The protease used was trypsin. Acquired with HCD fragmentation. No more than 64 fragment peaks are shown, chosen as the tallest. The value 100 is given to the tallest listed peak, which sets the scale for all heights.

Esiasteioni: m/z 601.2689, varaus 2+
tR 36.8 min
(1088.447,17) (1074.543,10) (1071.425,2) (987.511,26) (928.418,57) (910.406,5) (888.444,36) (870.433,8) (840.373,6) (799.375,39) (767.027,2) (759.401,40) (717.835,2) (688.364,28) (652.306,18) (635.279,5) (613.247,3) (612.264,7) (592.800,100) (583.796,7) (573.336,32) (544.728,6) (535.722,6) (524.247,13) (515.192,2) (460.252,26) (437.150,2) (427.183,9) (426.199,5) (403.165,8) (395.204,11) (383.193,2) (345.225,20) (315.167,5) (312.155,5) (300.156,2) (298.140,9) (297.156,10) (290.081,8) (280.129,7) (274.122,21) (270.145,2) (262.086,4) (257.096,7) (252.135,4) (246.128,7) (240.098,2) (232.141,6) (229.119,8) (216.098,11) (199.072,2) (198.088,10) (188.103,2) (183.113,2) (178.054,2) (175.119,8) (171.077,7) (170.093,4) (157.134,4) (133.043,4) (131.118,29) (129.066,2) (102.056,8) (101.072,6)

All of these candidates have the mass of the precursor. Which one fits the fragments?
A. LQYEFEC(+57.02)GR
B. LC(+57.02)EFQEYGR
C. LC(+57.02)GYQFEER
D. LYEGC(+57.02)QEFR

Answer: B

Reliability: almost certain, 99%
What each peak is: 101.07 immonium Q, 102.06 immonium E, 133.04 immonium C(cam), 175.12 y1, 232.14 y2, 246.13 a2, 274.12 b2, 395.20 y3, 403.17 b3, 437.15 int. C(+57.02)EF, 524.25 y4, 535.72 y8-H2O 2+, 544.73 y8 2+, 635.28 y5-NH3, 652.31 y5, 799.38 y6, 910.41 y7-H2O, 928.42 y7, 1071.43 y8-NH3, 1088.45 y8